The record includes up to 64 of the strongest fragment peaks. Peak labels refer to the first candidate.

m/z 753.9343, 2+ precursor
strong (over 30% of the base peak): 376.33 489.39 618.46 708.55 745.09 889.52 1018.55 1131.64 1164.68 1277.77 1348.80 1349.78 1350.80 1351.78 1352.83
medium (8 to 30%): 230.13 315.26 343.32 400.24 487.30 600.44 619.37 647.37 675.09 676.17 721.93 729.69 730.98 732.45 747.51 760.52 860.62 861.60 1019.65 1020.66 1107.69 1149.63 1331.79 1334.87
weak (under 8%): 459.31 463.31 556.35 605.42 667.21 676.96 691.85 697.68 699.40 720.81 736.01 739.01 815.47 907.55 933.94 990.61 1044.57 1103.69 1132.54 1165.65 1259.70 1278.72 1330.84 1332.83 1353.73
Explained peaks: [(1164.68, "y8"), (1018.55, "b7"), (489.39, "y2"), (376.33, "y1"), (889.52, "b6"), (745.09, "parent-H2O(2+)"), (618.46, "y3"), (1131.64, "b8"), (343.32, "b1"), (1020.66, "y6"), (647.37, "b4"), (860.62, "y5"), (1107.69, "y7"), (732.45, "a5"), (487.30, "b3"), (315.26, "a1"), (747.51, "y4"), (400.24, "b2"), (619.37, "y3+i"), (1019.65, "b7+i"), (600.44, "y3-H2O"), (861.60, "y5+i"), (760.52, "b5"), (459.31, "a3"), (990.61, "a7"), (1103.69, "a8"), (1165.65, "y8+i"), (1132.54, "b8+i")]
Candidates:
  (+229.16)-LGSC(+57.02)LEELK(+229.16) (prob. 99%)
Modifications: a TMT 6/10/11-plex tag on the N-terminus, carbamidomethylation on C4 and a TMT 6/10/11-plex tag on K9 | Chemical formula: C60[13C]8H117N13[15N]2O20S | Backbone bonds with an ion: 8 of 8 | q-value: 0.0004 | Observed mass: 1505.854 Da

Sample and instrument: In terms of species, the sample is from Homo sapiens. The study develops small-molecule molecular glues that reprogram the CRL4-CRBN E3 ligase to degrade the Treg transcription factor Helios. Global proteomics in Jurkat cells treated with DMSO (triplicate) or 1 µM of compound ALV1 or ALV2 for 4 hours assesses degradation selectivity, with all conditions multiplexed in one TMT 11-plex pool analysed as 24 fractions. Sample details: run type: fraction series; strain: Jurkat; material: cells; health: T-cell acute lymphoblastic leukemia cell line; time: 4 hours; tmt channels: vehicle (DMSO) x3, ALV1 1 µM, ALV2 1 µM; fraction: 24. The digesting enzyme was trypsin. The spectra come from Orbitrap Fusion Lumos, and fragmentation was by CID. Low-resolution MS/MS; allow 0.5 m/z on fragment masses.